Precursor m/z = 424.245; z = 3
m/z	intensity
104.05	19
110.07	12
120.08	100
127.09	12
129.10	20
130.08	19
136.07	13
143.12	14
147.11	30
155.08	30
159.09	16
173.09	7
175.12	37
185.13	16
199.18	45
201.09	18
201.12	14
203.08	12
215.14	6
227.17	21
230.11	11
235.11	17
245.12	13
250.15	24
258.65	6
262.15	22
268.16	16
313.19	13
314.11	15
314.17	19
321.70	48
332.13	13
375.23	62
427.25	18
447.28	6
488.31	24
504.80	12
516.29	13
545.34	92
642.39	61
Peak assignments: 175.12 is y1 | 262.15 is y2 | 375.23 is y3 | 488.31 is y4 | 545.34 is y5 | 642.39 is y6 | 321.70 is y6++ | 227.17 is b2 | 427.25 is b4 | 245.12 is y2-NH3 | 313.19 is y6-NH3++ | 199.18 is a2 | 127.09 is int. PG-CO | 155.08 is int. PG | 173.09 is int. EA-CO | 201.09 is int. EA | 201.12 is int. IS | 203.08 is int. AM | 268.16 is int. PGI | 314.11 is int. EAM-H2O | 314.17 is int. LEA | 332.13 is int. EAM | 104.05 is imm. M
Candidate peptides:
  LLEAMAPGIISR | 0.99
PTMs: none | Molecular formula: C56H99N15O16S | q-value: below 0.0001 | Protein's organism: Phaeodactylum tricornutum | Measured neutral mass: 1269.713 Da

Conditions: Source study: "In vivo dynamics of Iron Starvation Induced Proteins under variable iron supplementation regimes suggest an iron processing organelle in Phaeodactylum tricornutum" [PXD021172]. Source species: Phaeodactylum tricornutum. Experimental condition: material: cells. Digestion enzyme: trypsin. Acquired on Q Exactive Plus.